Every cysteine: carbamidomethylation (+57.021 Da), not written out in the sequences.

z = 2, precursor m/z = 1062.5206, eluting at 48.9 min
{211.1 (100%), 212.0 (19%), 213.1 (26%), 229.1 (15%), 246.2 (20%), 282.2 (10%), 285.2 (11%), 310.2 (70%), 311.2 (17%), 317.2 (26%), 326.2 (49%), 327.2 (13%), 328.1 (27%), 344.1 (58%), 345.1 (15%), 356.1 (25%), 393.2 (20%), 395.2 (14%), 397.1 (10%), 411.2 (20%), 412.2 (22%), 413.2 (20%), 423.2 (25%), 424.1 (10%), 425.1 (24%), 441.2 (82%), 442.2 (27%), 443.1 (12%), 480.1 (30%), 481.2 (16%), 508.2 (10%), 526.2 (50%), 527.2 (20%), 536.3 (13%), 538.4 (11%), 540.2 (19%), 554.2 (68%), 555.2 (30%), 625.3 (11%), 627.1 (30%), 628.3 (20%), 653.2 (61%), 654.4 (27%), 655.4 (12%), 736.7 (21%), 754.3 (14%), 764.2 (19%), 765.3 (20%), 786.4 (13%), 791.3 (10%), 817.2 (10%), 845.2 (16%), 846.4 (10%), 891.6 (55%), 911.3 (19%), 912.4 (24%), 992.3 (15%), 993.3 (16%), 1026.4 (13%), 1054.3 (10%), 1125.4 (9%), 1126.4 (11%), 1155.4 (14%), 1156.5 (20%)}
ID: LDDPLVTTGGEDFHFYAVK - very high, 99%
Modified residues: none
Theoretical neutral mass: 2123.0211 Da
Bonds covered: 12 of 18
Protein: Amidohydrolase AmhX (amhX, P54983)
Species: Bacillus subtilis
Fragment ions: 246.2 is y2, 317.2 is y3, 480.1 is y4, 911.3 is y7, 1026.4 is y8, 1155.4 is y9, 344.1 is b3, 441.2 is b4, 554.2 is b5, 653.2 is b6, 754.3 is b7, 912.4 is b9, 211.1 is b2-H2O, 326.2 is b3-H2O, 423.2 is b4-H2O, 536.3 is b5-H2O, 526.2 is a5, 625.3 is a6, 229.1 is b2 or y2-NH3, 442.2 is b4 iso1, 555.2 is b5 iso1, 654.4 is b6 iso1

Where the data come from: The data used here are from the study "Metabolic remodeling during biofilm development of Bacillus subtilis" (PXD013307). The analysed material came from Bacillus subtilis subsp. subtilis NCIB 3610 = ATCC 6051 = DSM 10. Sample details: strain: NCIB 3610; material: pellicle biofilm cells; time: 28 h. Peptides were produced with trypsin as the protease. Ion dissociation was performed by HCD. Fragment masses are of low resolution, good to about 0.5 m/z.